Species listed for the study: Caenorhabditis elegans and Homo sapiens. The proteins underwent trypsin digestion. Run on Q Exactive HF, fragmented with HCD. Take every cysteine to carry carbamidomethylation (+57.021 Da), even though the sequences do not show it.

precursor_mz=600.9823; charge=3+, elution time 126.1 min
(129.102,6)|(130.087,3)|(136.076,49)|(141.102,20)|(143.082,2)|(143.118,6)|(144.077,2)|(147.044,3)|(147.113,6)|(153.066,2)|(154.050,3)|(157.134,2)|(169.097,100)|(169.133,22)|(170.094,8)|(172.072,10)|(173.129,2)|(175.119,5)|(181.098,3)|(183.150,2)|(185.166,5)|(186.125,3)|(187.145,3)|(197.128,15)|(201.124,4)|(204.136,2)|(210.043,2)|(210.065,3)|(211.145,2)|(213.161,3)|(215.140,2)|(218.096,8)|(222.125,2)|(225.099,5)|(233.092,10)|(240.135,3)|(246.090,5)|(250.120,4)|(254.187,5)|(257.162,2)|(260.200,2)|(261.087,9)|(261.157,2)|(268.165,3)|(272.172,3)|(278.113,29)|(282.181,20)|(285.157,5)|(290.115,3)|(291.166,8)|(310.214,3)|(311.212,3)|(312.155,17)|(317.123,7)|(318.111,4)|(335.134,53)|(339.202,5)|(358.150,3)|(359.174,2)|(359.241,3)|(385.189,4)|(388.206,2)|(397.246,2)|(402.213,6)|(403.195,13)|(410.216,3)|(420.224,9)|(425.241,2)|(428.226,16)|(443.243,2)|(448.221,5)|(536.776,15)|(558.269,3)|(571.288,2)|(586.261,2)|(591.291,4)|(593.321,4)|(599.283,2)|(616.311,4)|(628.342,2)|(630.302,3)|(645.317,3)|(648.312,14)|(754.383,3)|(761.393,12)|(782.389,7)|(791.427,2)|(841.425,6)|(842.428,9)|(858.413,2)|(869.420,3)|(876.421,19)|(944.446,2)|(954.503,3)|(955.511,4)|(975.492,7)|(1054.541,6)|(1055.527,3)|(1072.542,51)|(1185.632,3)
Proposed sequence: YNGIPAIPVDIGYHSGK
Assignment confidence: 99%
Calculated mass: 1799.9206 Da
Backbone bonds with an ion: 14 of 16
Observed mass: 1799.925 Da
Annotated peaks: 169.097 is internal PA, 335.134 is b3, 1072.542 is y10, 136.076 is imm(Y), 278.113 is b2, 169.133 is internal PV-CO, 282.181 is internal IPA, 141.102 is internal PA-CO, 876.421 is y8, 312.155 is internal PVD, 428.226 is y4, 197.128 is internal PV, 536.776 is y10^2+, 648.312 is y6, 761.393 is y7, 172.072 is internal NG, 420.224 is a4, 261.087 is b2-NH3, 291.166 is y3, 975.492 is y9, 317.123 is b3-H2O, 129.102 is y1-H2O, 1054.541 is y10-H2O, 147.113 is y1, 339.202 is internal GIPA, 448.221 is b4, 285.157 is internal NGI, 225.099 is internal HS, 593.321 is y11^2+, 616.311 is b6, 591.291 is y5, 250.120 is a2, 318.111 is b3-NH3, 130.087 is y1-NH3, 410.216 is y4-H2O, 310.214 is internal IPV, 1185.632 is y11, 1055.527 is y10-NH3, 358.150 is internal GYH, 630.302 is y6-H2O, 186.125 is y2-H2O, 268.165 is internal GIP, 183.150 is internal IP-CO, 858.413 is y8-H2O, 599.283 is b6-NH3, 204.136 is y2, 425.241 is internal IPVD, 211.145 is internal IP, 144.077 is internal NG-CO
Probably mixed in: NMIGFYDLAR, charge 2, m/z 600.30; its peaks: 175.119 is y1, 246.090 is b2, 359.174 is b3, 359.241 is y3, 841.425 is y7, 954.503 is y8